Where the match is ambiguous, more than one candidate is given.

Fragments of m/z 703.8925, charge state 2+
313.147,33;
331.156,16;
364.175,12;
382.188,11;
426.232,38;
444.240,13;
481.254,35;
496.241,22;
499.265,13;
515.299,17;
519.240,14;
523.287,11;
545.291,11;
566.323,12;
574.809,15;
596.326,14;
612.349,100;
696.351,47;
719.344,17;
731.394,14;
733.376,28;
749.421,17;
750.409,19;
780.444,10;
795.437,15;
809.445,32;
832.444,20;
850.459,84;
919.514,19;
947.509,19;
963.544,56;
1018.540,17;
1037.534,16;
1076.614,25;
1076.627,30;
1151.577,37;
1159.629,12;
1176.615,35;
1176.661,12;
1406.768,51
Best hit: SAATLITHPFHVI (confidence 0.99)
Chemical formula: C66H103N17O17; Mass error: -1.0 ppm; Matched intensity: 48%; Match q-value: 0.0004; Protein's organism: Mus musculus; Measured neutral mass: 1405.770 Da; Order not fixed by the main ion series: S1-T4, T7-H8, F10-H11, V12-I13
Fragment assignments: 313.147 b4-H2O, 382.188 HPF internal, 426.232 b5-H2O, 444.240 b5, 481.254 PFHV internal, 515.299 y4, 612.349 y5, 795.437 b8, 832.444 y7-H2O, 850.459 y7, 963.544 y8, 1076.627 y9, 1176.615 b11

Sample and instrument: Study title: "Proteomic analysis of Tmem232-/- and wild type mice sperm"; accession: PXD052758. Sample: Mus musculus. The sample: material: sperm from caudal epididymis; time: 8 weeks old; multiplexed genotypes: Tmem232 knockout and wild type. Digestion: trypsin. Mass spectrometer used: timsTOF Pro. These are deconvoluted peaks, so an ion of higher charge, the precursor included, can appear at its 1+ m/z.